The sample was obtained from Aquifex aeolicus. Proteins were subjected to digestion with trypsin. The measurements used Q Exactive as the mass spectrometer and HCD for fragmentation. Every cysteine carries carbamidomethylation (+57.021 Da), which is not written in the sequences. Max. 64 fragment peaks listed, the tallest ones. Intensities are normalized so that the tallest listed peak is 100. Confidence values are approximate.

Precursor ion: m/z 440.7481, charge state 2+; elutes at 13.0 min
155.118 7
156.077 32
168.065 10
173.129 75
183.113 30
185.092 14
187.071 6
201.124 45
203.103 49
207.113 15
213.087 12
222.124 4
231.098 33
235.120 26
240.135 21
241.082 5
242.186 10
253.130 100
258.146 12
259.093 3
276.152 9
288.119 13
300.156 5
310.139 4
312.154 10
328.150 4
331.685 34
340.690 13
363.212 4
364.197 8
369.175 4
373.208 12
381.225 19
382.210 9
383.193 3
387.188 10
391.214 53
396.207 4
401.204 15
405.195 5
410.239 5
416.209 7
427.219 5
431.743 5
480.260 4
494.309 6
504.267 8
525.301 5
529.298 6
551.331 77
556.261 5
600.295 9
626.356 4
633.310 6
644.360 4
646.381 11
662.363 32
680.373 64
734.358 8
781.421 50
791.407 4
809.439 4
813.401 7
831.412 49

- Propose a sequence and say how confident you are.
  * VTEGLKPH (confident)

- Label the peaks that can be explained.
  156.077	y1
173.129	a2
183.113	b2-H2O
187.071	internal-EG
201.124	b2
203.103	internal-TE-CO
213.087	internal-TE-H2O
231.098	internal-TE
235.120	y2-H2O
242.186	internal-LK
253.130	y2
288.119	internal-TEG
300.156	internal-EGL
312.154	b3-H2O
331.685	y6-H2O^2
340.690	y6^2
363.212	b7^2
364.197	y3-NH3
369.175	b4-H2O
381.225	y3
382.210	y7-H2O^2
387.188	b4
391.214	y7^2
401.204	internal-TEGL
431.743	parent-H2O^2
494.309	y4
551.331	y5
662.363	y6-H2O
680.373	y6
781.421	y7